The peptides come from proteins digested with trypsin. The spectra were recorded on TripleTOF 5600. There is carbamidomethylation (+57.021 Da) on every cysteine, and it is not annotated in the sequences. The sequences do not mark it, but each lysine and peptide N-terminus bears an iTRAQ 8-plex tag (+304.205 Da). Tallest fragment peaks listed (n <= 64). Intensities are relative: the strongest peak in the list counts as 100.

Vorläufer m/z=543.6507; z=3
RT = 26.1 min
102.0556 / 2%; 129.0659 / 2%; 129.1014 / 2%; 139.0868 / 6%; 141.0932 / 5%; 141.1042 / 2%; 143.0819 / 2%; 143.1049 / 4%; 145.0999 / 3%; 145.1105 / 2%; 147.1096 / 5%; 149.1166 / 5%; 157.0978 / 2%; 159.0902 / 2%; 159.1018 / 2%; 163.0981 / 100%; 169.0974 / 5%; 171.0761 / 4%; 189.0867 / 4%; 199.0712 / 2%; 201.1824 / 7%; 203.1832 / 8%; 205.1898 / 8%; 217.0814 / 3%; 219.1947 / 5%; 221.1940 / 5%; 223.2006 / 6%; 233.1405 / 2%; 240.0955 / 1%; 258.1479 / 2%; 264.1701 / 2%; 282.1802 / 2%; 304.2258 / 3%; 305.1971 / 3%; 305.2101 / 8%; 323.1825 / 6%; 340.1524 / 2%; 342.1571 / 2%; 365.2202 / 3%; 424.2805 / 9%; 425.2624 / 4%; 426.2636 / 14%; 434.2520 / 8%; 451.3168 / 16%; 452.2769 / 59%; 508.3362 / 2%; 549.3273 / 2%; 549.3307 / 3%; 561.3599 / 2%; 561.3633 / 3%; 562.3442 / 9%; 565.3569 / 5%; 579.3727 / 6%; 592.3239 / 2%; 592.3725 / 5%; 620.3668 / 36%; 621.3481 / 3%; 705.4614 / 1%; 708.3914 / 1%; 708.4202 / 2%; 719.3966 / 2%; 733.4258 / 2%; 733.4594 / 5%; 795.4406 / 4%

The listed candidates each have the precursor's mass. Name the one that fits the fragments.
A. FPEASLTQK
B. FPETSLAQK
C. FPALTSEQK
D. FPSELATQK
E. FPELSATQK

Which one? C, FPALTSEQK.

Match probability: 0.99
Fragment ions:
- 452.2769: b1
- 620.3668: b3
- 451.3168: y1
- 562.3442: y2-NH3
- 424.2805: a1
- 305.2101: tag ion
- 579.3727: y2
- 733.4594: b4
- 592.3725: a3
- 795.4406: y4
- 561.3633: y2-H2O
- 549.3307: b2
- 102.0556: immonium E
- 708.4202: y3
- 282.1802: internal-PAL